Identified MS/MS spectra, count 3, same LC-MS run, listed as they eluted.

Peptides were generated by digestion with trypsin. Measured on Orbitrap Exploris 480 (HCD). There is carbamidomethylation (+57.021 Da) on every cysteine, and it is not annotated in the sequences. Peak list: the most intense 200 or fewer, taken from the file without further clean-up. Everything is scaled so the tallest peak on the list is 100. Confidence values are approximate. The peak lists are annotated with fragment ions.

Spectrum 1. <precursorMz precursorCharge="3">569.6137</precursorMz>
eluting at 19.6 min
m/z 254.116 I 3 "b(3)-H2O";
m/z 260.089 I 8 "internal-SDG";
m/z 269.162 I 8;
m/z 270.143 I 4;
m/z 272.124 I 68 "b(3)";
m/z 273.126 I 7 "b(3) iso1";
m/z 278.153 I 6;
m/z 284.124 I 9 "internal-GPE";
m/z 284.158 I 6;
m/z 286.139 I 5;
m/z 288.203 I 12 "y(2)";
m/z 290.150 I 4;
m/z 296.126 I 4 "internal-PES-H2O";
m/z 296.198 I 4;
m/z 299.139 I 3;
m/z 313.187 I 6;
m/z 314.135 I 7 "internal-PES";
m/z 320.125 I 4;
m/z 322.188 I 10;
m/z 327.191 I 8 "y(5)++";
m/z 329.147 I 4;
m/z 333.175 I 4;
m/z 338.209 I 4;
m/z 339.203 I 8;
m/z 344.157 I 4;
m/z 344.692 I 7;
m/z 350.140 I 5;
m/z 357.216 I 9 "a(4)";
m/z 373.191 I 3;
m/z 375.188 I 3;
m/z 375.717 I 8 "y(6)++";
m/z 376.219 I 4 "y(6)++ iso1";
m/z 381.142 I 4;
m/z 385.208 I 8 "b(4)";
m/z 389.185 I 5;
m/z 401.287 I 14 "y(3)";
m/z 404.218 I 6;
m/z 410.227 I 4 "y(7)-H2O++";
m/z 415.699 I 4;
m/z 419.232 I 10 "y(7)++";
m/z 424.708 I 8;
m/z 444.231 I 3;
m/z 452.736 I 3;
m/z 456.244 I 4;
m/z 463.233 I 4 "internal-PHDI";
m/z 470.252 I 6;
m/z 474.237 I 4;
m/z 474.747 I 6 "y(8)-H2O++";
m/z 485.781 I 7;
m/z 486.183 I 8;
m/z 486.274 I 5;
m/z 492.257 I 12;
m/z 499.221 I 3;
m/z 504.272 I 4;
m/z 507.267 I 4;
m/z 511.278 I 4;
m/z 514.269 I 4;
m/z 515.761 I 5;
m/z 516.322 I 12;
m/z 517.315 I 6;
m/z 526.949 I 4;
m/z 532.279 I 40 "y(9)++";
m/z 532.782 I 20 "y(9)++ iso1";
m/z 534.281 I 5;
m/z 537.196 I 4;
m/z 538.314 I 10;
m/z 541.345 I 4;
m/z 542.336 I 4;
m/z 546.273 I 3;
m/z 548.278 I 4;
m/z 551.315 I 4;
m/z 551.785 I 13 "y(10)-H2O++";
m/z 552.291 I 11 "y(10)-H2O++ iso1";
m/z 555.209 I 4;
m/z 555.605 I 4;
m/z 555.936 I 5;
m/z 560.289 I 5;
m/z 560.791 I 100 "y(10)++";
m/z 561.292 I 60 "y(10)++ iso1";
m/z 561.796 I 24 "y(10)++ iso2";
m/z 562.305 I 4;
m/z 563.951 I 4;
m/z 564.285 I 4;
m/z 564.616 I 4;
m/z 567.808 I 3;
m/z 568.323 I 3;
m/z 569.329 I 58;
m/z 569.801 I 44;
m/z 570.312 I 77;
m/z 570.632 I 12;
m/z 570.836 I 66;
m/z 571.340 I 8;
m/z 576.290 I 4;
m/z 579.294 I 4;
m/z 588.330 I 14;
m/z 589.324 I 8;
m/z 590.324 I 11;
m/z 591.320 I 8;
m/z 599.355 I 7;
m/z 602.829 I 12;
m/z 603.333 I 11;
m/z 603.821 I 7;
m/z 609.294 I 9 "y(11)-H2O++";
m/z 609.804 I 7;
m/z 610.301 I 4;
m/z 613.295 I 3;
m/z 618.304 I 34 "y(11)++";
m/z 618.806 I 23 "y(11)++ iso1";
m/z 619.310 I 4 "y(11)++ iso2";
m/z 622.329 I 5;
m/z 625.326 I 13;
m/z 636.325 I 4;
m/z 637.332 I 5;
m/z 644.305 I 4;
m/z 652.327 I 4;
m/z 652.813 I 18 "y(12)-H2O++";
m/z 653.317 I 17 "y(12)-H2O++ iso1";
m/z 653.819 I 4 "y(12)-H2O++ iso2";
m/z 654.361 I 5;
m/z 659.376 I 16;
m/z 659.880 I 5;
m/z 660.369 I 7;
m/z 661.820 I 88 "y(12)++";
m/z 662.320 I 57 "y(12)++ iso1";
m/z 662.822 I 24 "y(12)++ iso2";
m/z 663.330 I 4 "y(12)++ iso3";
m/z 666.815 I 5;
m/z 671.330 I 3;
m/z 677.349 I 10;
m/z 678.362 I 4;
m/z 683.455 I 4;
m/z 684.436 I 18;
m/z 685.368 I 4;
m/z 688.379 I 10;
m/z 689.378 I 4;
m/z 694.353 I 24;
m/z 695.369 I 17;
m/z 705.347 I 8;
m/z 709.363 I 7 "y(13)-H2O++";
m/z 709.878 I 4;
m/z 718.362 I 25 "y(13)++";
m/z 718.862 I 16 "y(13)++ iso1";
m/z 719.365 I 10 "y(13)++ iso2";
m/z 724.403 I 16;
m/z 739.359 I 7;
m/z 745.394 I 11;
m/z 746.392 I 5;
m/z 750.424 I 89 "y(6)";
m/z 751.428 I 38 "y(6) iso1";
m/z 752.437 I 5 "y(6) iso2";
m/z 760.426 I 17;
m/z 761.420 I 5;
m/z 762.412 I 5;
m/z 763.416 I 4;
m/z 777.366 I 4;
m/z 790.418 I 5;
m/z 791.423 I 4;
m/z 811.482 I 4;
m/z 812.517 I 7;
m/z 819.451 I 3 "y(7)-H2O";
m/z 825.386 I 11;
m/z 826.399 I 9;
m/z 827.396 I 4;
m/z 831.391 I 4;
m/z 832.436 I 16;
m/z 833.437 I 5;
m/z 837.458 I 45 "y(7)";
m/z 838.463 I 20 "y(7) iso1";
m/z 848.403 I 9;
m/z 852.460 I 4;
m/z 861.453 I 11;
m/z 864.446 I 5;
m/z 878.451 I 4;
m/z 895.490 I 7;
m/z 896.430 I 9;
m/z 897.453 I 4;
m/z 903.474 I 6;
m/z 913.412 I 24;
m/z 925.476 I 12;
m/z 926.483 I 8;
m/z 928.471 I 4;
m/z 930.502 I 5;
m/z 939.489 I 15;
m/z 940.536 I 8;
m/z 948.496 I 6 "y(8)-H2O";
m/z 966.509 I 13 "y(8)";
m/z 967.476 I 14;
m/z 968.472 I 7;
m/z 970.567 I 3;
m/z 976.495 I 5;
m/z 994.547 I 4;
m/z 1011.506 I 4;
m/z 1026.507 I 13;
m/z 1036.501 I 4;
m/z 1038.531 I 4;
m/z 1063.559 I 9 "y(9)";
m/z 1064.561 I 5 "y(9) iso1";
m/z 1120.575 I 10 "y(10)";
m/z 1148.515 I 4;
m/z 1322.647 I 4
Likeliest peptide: GDVISDGPESPHDILR (almost certain, 99%)
Probable co-eluting peptide: QQHGGTPAAVTAALAEGK (3+, m/z 569.63): y(3) 333.175, y(7) 659.376, b(8) 777.366, b(9) 848.403

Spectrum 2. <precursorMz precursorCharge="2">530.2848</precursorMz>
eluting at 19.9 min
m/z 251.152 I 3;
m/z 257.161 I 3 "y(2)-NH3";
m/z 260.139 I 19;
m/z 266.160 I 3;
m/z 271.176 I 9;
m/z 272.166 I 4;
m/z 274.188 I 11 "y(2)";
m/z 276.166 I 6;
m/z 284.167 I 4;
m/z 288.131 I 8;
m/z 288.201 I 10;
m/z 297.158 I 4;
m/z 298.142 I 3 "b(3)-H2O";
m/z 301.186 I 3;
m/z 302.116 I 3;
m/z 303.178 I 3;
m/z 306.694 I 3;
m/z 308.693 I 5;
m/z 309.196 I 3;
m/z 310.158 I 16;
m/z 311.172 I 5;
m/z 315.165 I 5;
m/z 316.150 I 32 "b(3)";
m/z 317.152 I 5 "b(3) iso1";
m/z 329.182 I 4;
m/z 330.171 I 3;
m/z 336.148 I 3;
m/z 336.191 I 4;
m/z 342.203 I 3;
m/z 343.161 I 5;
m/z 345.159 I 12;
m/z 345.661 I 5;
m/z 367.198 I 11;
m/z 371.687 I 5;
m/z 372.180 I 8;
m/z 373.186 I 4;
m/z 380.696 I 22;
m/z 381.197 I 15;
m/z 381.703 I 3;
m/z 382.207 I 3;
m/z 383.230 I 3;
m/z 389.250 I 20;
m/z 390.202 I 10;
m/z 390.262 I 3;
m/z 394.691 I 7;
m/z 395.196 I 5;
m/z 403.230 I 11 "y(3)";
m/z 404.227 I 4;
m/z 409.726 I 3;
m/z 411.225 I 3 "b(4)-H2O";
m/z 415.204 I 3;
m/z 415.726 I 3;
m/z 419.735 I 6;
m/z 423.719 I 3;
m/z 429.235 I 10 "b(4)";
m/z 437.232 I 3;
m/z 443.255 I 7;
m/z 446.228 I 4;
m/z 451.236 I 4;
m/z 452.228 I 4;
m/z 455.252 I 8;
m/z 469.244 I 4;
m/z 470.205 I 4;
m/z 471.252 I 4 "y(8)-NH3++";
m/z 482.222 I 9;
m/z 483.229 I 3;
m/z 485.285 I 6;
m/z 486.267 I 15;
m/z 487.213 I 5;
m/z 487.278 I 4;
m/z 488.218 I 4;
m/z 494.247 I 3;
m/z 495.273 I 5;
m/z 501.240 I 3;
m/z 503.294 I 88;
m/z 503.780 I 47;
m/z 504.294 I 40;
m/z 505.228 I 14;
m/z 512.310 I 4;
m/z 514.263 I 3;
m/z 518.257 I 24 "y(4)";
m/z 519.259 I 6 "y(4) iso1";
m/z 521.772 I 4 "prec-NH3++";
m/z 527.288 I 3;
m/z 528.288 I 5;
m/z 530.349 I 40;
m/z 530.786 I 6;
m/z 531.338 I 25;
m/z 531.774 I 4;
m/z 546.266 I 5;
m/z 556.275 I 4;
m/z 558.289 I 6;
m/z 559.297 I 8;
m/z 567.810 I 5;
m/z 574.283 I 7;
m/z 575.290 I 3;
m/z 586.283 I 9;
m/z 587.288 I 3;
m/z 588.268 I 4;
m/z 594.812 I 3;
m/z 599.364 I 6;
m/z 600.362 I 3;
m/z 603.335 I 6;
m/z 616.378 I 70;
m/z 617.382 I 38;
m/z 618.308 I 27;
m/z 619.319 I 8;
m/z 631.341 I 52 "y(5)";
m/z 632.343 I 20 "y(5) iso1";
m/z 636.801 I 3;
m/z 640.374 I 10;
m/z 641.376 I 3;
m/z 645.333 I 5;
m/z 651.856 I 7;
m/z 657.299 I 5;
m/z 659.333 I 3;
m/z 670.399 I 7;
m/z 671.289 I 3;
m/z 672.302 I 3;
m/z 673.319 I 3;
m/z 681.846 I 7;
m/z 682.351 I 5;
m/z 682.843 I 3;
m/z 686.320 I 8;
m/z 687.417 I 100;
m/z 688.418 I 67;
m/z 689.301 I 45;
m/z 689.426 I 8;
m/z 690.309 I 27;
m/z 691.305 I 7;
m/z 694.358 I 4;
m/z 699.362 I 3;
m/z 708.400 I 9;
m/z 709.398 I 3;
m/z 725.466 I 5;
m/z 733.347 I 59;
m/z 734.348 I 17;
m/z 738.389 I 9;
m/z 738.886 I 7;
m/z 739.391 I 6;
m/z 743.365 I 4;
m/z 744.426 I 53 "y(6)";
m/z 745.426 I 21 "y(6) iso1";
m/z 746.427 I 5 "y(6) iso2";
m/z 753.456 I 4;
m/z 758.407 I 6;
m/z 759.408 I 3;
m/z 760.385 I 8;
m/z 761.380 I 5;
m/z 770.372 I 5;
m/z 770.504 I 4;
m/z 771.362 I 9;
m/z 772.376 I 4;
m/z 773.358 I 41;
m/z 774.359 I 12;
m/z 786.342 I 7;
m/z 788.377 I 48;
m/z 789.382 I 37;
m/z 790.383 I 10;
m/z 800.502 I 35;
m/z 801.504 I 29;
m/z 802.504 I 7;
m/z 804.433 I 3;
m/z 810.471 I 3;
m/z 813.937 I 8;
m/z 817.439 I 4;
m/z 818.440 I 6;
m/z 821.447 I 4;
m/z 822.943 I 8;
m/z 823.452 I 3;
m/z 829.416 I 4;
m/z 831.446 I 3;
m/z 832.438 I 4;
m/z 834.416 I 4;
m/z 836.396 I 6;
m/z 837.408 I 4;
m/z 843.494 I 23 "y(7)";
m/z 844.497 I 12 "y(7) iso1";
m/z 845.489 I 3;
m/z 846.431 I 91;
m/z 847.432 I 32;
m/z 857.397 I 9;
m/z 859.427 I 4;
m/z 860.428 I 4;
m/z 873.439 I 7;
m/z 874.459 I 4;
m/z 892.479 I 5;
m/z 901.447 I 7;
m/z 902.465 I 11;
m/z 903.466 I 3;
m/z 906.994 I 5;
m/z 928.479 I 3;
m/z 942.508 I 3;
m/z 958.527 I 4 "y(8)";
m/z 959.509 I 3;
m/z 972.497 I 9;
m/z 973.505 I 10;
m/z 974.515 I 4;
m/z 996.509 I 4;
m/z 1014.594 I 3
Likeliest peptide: TDVLLDEVR (highly likely, 90%)
Probable co-eluting peptide: TTDKQDVLAINTIR (3+, m/z 529.96): y(2) 288.201, y(3) 389.250, b(4) 446.228, y(4) 503.294, b(5) 574.283, y(5) 616.378, y(6) 687.417, b(7) 788.377, y(7) 800.502, b(9) 972.497, y(9) 1014.594

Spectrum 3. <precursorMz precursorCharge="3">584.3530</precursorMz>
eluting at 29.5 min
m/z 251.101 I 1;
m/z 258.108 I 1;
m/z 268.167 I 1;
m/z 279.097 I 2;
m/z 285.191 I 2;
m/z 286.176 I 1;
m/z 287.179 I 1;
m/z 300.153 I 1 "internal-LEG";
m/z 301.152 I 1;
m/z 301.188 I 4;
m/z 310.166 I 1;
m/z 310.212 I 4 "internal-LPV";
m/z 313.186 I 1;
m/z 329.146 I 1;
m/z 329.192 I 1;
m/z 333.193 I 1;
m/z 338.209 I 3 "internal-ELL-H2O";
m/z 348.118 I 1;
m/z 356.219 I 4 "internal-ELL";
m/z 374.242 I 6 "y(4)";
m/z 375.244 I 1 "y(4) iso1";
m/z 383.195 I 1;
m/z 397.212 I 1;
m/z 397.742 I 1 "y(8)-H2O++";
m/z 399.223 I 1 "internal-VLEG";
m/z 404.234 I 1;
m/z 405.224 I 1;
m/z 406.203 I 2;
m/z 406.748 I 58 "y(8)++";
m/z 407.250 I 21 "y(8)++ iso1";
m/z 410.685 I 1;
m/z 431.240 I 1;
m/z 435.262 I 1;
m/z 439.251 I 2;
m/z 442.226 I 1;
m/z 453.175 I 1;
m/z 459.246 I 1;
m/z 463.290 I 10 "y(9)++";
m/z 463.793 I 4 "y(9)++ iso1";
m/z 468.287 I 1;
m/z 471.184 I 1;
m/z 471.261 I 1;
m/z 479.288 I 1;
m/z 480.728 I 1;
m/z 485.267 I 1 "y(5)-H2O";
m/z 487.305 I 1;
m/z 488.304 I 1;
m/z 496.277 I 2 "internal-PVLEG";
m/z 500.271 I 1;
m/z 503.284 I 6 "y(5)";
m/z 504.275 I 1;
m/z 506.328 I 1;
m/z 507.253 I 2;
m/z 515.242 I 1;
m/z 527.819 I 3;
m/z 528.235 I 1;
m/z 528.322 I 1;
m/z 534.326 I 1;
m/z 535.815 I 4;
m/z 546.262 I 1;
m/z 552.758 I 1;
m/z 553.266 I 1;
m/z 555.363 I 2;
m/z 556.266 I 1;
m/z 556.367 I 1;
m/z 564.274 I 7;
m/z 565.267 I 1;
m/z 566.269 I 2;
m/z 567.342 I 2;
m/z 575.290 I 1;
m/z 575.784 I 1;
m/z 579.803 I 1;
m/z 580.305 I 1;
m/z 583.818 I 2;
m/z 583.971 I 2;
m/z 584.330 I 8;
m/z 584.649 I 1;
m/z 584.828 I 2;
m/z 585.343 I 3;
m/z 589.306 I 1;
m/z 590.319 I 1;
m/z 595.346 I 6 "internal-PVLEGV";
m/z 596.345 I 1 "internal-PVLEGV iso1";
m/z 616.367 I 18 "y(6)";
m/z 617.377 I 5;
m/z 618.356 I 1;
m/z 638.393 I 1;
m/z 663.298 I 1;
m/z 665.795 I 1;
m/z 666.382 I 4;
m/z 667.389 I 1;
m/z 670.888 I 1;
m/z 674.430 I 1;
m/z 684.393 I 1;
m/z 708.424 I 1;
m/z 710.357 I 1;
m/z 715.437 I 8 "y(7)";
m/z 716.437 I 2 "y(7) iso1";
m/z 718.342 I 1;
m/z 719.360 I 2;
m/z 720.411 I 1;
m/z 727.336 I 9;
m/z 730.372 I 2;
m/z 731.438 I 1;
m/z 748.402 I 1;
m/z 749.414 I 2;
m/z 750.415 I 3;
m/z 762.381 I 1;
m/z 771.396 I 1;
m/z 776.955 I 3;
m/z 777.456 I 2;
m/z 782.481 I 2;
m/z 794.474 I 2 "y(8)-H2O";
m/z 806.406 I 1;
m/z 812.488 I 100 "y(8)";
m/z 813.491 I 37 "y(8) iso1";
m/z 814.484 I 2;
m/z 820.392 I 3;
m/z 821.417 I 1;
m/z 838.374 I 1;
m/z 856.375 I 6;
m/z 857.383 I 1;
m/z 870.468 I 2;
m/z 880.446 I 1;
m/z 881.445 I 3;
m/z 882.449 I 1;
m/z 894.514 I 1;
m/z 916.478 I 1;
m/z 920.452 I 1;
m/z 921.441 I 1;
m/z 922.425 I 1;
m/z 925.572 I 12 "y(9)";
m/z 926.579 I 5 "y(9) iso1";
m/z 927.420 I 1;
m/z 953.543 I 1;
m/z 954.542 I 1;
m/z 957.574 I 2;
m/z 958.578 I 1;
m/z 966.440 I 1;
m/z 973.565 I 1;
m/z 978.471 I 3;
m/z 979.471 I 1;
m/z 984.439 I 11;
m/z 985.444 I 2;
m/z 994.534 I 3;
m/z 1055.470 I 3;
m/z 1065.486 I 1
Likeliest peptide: ISNIRELLPVLEGVAK (highly likely, 90%)